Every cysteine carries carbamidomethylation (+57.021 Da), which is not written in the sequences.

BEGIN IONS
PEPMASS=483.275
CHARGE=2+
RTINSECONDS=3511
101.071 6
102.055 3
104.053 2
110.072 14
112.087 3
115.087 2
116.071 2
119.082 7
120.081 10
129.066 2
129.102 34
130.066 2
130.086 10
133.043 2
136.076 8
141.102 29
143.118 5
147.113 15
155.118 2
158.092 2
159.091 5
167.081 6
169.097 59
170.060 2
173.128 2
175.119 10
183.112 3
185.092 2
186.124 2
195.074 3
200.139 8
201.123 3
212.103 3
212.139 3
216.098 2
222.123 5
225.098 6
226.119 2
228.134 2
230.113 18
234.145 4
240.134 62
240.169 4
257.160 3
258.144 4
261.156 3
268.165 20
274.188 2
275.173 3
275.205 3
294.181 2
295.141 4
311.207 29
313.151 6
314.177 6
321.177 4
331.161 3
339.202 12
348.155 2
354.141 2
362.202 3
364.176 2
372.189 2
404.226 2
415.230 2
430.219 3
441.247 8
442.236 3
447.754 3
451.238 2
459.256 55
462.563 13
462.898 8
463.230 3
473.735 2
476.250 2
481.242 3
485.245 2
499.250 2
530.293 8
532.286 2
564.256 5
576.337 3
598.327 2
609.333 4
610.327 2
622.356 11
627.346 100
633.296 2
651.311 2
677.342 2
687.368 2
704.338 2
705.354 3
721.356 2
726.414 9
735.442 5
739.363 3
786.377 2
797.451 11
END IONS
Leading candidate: APAVPAPSQK
Probability: 99%
Mods: none
Chemical formula: C43H72N12O13
Monoisotopic mass: 964.5342 Da
Explained intensity: 67%
Source protein: Golgi-associated RAB2 interactor protein 5B (GARIN5B, Q8N5Q1)
Organism: Homo sapiens
Precursor neutral mass: 964.535 Da
Labelled peaks: imm(Q) 101.071, y1-H2O 129.102, y1-NH3 130.086, a2 141.102, y1 147.113, int(PS-H2O) 167.081, b2 169.097, int(PS) 185.092, a3 212.139, int(SQ) 216.098, b3-H2O 222.123, b3 240.134, y2-H2O 257.160, y2-NH3 258.144, int(PAV) 268.165, y2 275.173, int(PSQ-H2O) 295.141, a4 311.207, int(PSQ) 313.151, y6++ 314.177, b4 339.202, y3 362.202, y4-H2O 441.247, y9++ 447.754, y4 459.256, int(PAPSQ) 481.242, y5 530.293, y6-H2O 609.333, y6 627.346, y7 726.414, y8 797.451

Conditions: The sample was taken from Homo sapiens. The sample: material: ejaculated spermatozoa. Protein digestion was performed with trypsin. Spectra were acquired by HCD fragmentation.